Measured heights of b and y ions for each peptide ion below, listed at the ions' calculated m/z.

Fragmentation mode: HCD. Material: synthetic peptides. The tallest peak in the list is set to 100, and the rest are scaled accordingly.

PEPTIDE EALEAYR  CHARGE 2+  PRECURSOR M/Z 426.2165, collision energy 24
175.119 <14> y1+
201.087 <19> b2+
314.171 <6> b3+
326.177 <24> y5++
338.182 <30> y2+
409.219 <100> y3+
538.262 <94> y4+
651.346 <36> y5+
722.383 <4> y6+

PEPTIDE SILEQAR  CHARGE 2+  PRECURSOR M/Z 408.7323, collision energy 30
175.119 <7> y1+
201.123 <18> b2+
246.156 <3> y2+
308.674 <2> y5++
374.215 <16> y3+
503.257 <31> y4+
616.341 <100> y5+

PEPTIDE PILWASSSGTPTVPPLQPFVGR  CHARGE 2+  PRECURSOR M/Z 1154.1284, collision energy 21
232.140 <5> y2+
324.228 <2> b3+
510.307 <2> b4+
575.330 <14> y5+
581.345 <5> b5+
668.377 <3> b6+
703.389 <5> y6+
755.409 <2> b7+
842.441 <3> b8+
899.462 <2> b9+
913.525 <2> y8+
992.518 <2> y19++
1000.510 <22> b10+
1010.578 <100> y9+
1109.647 <2> y10+
1297.679 <45> b13+
1307.747 <29> y12+
1408.795 <3> y13+
1465.816 <6> y14+
1552.848 <3> y15+
1639.880 <2> y16+
1726.912 <3> y17+
1732.927 <3> b17+

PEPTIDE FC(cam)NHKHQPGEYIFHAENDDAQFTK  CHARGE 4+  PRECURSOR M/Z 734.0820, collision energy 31
147.113 <56> y1+
248.160 <64> y2+
280.108 <9> b4++
308.106 <31> b2+
344.155 <7> b5++
395.229 <42> y3+
412.685 <16> b6++
422.149 <7> b3+
476.714 <63> b7++
523.287 <12> y4+
559.208 <21> b4+
594.325 <41> y5+
599.276 <17> b14+++
618.272 <19> b10++
622.955 <14> b15+++
638.284 <35> y11++
661.302 <27> y17+++
665.969 <11> b16+++
687.303 <38> b5+
699.804 <32> b11++
709.352 <28> y6+
742.325 <21> b18+++
756.346 <52> b12++
768.360 <12> y13++
780.668 <33> b19+++
792.373 <7> y20+++
804.347 <37> b20+++
824.378 <24> y7+
829.880 <55> b13++
876.074 <12> y22+++
914.413 <18> y15++
929.738 <9> b23+++
938.421 <43> y8+
942.924 <10> y16++
952.421 <48> b7+
991.450 <100> y17++
1067.464 <45> y9+
1138.501 <65> y10+
1170.498 <9> b19++
1206.016 <13> b20++
1275.560 <27> y11+
1422.628 <12> y12+

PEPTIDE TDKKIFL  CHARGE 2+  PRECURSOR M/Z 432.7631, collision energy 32
132.102 <100> y1+
217.082 <61> b2+
279.170 <97> y2+
293.682 <8> b5++
324.726 <25> y5++
345.177 <18> b3+
367.216 <39> b6++
382.239 <46> y6++
392.254 <7> y3+
473.272 <47> b4+
520.349 <44> y4+
586.356 <86> b5+
648.444 <87> y5+
733.424 <36> b6+
763.471 <26> y6+

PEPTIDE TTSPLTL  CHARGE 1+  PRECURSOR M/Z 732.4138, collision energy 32
203.103 <5> b2+
233.150 <51> y2+
290.135 <6> b3+
346.234 <8> y3+
387.187 <11> b4+
443.286 <100> y4+
500.271 <13> b5+
530.318 <29> y5+

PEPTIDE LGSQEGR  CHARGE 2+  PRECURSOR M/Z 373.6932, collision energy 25
171.113 <18> b2+
175.119 <3> y1+
232.140 <10> y2+
245.124 <1> y4++
258.145 <3> b3+
288.640 <8> y5++
317.151 <1> y6++
361.183 <16> y3+
489.242 <12> y4+
576.274 <44> y5+
633.295 <100> y6+

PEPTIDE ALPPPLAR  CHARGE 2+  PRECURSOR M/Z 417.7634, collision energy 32
175.119 <7> y1+
185.128 <9> b2+
228.650 <13> y4++
246.156 <1> y2+
277.176 <100> y5++
325.703 <58> y6++
359.240 <3> y3+
456.293 <53> y4+
476.287 <2> b5+
553.346 <59> y5+
650.398 <55> y6+

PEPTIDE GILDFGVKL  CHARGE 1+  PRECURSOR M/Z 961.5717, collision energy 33
171.113 <36> b2+
260.197 <100> y2+
284.197 <19> b3+
359.265 <15> y3+
399.224 <36> b4+
416.287 <43> y4+
546.292 <10> b5+
563.355 <70> y5+
603.314 <37> b6+
678.382 <26> y6+
702.382 <29> b7+
791.466 <15> y7+
830.477 <4> b8+

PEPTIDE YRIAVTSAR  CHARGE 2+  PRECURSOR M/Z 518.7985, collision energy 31
175.119 <100> y1+
320.172 <50> b2+
604.341 <50> y6+
717.425 <100> y7+
862.478 <50> b8+

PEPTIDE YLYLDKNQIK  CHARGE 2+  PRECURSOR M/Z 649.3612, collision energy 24
147.113 <13> y1+
260.197 <7> y2+
277.155 <48> b2+
388.255 <1> y3+
429.756 <2> y7++
440.218 <19> b3+
502.298 <10> y4+
511.287 <100> y8++
519.766 <3> b8++
553.302 <2> b4+
567.830 <29> y9++
630.393 <17> y5+
668.329 <10> b5+
745.420 <32> y6+
858.504 <39> y7+
1021.568 <71> y8+
1038.526 <10> b8+
1134.652 <3> y9+
1151.609 <12> b9+

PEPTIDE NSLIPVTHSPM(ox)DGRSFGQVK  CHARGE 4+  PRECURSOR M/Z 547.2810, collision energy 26
147.113 <6> y1+
202.082 <10> b2+
246.181 <1> y2+
315.166 <17> b3+
428.250 <3> b4+
439.746 <14> y8++
521.584 <4> y14+++
554.607 <1> y15+++
586.958 <100> y16+++
619.303 <6> y11++
624.653 <22> y17+++
662.347 <4> y18+++
662.819 <8> y12++
665.362 <1> y6+
691.358 <4> y19+++
731.349 <6> y13++
781.873 <8> y14++
831.407 <3> y15++
879.933 <12> y16++

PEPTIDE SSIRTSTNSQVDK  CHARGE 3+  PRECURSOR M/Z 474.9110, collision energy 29
147.113 <16> y1+
175.071 <30> b2+
222.632 <2> b4++
262.140 <17> y2+
273.156 <3> b5++
288.653 <5> y5++
316.672 <4> b6++
345.674 <2> y6++
361.208 <17> y3+
396.198 <1> y7++
424.217 <4> b8++
444.257 <7> b4+
467.733 <6> b9++
489.267 <12> y4+
545.304 <8> b5+
568.289 <24> y10++
576.299 <41> y5+
581.297 <1> b11++
624.831 <100> y11++
632.336 <15> b6+
668.347 <44> y12++
690.342 <30> y6+
733.384 <16> b7+
791.389 <7> y7+
847.427 <8> b8+
934.459 <2> b9+
1062.517 <2> b10+